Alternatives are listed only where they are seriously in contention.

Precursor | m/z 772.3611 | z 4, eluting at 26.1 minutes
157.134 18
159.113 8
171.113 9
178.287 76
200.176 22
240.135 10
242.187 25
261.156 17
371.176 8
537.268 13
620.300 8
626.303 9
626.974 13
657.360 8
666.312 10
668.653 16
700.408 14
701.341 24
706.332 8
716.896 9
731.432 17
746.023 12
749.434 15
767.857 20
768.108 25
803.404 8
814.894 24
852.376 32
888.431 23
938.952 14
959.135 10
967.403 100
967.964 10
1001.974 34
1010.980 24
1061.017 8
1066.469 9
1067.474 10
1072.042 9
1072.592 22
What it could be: {"EKDGAVEAEDRVTIDFTGSVDGEEFEGGK": "highly likely"}
Modifications: none; Chemical formula: C130H200N34O53; Theoretical neutral mass: 3085.4000 Da; Intensity explained: 51%; Cleavages seen: 9 of 28; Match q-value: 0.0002; From protein: Trigger factor (tig, P0A851); Protein's organism: Escherichia coli
Interpreted peaks: int(AV) (171.113), b2-H2O (240.135), y3 (261.156), y5 (537.268), b17(3+) (626.303), y6 (666.312), p-H2O(4+) (767.857), p-NH3(4+) (768.108), b15(2+) (814.894), y8 (852.376), b16(2+) (888.431), b17(2+) (938.952), y9 (967.403), b19-H2O(2+) (1001.974), b19(2+) (1010.980), y10 (1066.469), y10 M+1 (1067.474)

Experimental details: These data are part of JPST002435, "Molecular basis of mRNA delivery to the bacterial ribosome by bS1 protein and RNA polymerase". Species of origin: Escherichia coli. Sample conditions: fraction: peptide SEC fraction 6. Digested with trypsin. MS instrument: Orbitrap Fusion Lumos | fragmentation: HCD.